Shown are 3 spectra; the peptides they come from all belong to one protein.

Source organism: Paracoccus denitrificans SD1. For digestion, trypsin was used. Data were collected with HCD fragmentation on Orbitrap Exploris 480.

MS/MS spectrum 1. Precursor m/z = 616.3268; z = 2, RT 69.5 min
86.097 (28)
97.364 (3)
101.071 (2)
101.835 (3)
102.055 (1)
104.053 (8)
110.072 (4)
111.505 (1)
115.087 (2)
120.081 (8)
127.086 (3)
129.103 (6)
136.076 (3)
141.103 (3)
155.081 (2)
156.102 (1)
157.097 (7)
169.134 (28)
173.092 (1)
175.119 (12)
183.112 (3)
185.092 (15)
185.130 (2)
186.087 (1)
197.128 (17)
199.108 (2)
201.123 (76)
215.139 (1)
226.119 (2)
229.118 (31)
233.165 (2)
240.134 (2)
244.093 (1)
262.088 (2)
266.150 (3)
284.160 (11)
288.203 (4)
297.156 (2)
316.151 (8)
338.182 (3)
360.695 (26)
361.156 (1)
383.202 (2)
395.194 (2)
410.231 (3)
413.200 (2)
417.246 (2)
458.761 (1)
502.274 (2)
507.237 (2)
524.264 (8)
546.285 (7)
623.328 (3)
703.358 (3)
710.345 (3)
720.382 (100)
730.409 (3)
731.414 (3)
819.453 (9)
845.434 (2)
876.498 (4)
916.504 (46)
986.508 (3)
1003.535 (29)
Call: DISPVPVWYR (0.99)
Identified fragments:
175.119 → y1
338.182 → y2
524.264 → y3
623.328 → y4
720.382 → y5
360.695 → y5++
819.453 → y6
410.231 → y6++
916.504 → y7
458.761 → y7++
1003.535 → y8
502.274 → y8++
229.118 → b2
316.151 → b3
413.200 → b4
507.237 → y3-NH3
703.358 → y5-NH3
986.508 → y8-NH3
395.194 → b4-H2O
201.123 → a2
157.097 → SP-CO internal
169.134 → PV-CO internal
185.092 → SP internal
197.128 → PV internal
266.150 → SPV-H2O internal
284.160 → SPV internal
86.097 → imm(L/I)
136.076 → imm(Y)

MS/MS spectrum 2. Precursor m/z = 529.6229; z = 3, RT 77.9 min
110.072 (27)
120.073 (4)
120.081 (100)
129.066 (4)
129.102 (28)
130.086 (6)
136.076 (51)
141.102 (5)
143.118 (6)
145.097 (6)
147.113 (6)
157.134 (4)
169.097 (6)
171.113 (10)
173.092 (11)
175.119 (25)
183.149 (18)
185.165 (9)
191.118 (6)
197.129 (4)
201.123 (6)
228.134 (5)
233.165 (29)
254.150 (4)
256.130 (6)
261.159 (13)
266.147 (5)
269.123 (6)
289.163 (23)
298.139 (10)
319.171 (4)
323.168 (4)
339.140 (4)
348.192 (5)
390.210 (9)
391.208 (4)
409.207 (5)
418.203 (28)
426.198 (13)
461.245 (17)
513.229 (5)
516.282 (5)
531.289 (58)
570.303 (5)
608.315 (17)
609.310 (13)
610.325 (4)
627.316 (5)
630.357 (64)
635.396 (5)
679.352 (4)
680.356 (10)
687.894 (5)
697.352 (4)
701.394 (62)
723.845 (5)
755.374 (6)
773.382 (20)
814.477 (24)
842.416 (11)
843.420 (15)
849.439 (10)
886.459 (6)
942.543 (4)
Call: FLSPAEQLAVIENR (0.99)
Identified fragments:
175.119 → y1
289.163 → y2
418.203 → y3
531.289 → y4
266.147 → y4++
630.357 → y5
701.394 → y6
814.477 → y7
942.543 → y8
261.159 → b2
348.192 → b3
516.282 → b5
773.382 → b7
886.459 → b8
627.316 → b6-H2O
755.374 → b7-H2O
233.165 → a2
141.102 → PA-CO internal
143.118 → AV-CO internal
169.097 → PA internal
171.113 → AV internal
201.123 → LS internal
256.130 → SPA internal
298.139 → PAE internal
426.198 → PAEQ internal
120.081 → imm(F)
Another precursor seems to contribute: TATAVNLAYAFAASGR (3+), giving b2 173.092, y3 319.171, y4 390.210, y5 461.245, y6 608.315, y7 679.352, y8 842.416

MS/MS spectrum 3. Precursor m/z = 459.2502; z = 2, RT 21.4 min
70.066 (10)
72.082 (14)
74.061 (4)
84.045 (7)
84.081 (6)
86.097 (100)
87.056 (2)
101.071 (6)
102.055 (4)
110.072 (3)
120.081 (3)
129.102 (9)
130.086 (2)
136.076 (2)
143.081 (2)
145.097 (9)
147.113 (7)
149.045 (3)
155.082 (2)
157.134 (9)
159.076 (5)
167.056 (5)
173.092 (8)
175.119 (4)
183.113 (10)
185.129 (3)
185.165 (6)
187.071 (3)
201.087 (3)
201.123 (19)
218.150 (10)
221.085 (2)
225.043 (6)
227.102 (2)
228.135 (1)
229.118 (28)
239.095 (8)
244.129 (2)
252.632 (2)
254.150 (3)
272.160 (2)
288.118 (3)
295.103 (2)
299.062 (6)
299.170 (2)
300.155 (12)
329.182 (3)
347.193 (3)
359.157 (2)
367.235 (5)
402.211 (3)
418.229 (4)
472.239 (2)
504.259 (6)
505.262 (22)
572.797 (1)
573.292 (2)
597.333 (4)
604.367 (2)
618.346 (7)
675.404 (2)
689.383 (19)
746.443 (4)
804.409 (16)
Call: LDAISAEAK (0.99)
Identified fragments:
147.113 → y1
218.150 → y2
347.193 → y3
418.229 → y4
505.262 → y5
618.346 → y6
689.383 → y7
804.409 → y8
229.118 → b2
300.155 → b3
129.102 → y1-H2O
130.086 → y1-NH3
329.182 → y3-H2O
244.129 → y5-H2O++
201.123 → a2
272.160 → a3
157.134 → AI-CO internal
159.076 → SA internal
173.092 → AE-CO internal
185.129 → AI internal
187.071 → DA internal
201.087 → AE internal
288.118 → SAE internal
359.157 → SAEA internal
84.045 → imm(E-H2O)
84.081 → imm(K-NH3)
86.097 → imm(L/I)
102.055 → imm(E)

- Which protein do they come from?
  Glucans biosynthesis glucosyltransferase H (Pden_1315, A1B1M6).

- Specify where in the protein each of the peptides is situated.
  DISPVPVWYR (208-217), LDAISAEAK (679-687), FLSPAEQLAVIENR (700-713).

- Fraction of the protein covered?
  33 of 724 residues, which is 5%.